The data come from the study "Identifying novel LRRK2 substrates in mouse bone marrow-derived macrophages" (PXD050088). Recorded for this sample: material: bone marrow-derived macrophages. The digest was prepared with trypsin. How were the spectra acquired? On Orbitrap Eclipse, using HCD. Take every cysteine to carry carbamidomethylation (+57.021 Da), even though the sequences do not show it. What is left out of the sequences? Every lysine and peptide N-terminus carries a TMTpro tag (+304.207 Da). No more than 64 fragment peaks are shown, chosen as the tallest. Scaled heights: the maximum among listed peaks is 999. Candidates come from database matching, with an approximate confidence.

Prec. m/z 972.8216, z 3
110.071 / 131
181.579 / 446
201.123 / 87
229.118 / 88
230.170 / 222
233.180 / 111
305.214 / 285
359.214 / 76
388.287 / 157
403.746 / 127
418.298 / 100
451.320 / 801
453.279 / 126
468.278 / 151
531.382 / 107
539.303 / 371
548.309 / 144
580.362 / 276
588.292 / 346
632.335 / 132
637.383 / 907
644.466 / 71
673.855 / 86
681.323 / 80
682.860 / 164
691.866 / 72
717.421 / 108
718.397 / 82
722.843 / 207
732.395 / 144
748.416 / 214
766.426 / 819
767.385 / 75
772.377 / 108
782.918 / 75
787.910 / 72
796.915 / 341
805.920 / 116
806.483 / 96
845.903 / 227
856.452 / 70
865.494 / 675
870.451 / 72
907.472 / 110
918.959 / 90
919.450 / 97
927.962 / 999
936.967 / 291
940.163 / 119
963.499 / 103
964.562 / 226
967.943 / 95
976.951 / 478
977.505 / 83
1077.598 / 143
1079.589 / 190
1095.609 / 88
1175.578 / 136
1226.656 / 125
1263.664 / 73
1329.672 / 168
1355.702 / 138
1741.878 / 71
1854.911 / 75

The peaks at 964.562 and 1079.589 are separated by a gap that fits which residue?
Observed difference: 115.027. Matching residue: aspartate (D). Residue mass: 115.027.

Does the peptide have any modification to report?
Yes, phosphorylation on S4.

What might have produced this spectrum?
YLRS(+79.97)VGDGETVEFDVVEGEK (very strong, 99%)

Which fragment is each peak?
201.123 = int. TV | 229.118 = int. VE | 305.214 = intact tag | 403.746 = b4-H3PO4(2+) | 451.320 = y1 | 453.279 = b5-H3PO4(2+) | 468.278 = b1 | 539.303 = b7-H3PO4(2+) | 580.362 = y2 | 588.292 = b7(2+) | 632.335 = b9-H3PO4(2+) | 637.383 = y3 | 681.323 = b9(2+) | 682.860 = b10-H3PO4(2+) | 722.843 = b10-H2O(2+) | 732.395 = b11-H3PO4(2+) | 748.416 = y4-H2O | 766.426 = y4 | 772.377 = b11-H2O(2+) | 796.915 = b12-H3PO4(2+) | 806.483 = b4-H3PO4 | 845.903 = b12(2+) | 865.494 = y5 | 870.451 = b13-H3PO4(2+) | 927.962 = b14-H3PO4(2+) | 940.163 = parent-H3PO4(3+) | 964.562 = y6 | 967.943 = b14-H2O(2+) | 976.951 = b14(2+) | 977.505 = b15-H3PO4(2+) | 1077.598 = b7-H3PO4 | 1079.589 = y7 | 1175.578 = b7 | 1226.656 = y8 | 1263.664 = b9-H3PO4 | 1355.702 = y9 | 1741.878 = y13 | 1854.911 = b14-H3PO4

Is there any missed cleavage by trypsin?
The number of missed sites is 1: after R3.

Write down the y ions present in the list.
y1, y2, y3, y4, y5, y6, y7, y8, y9 and y13.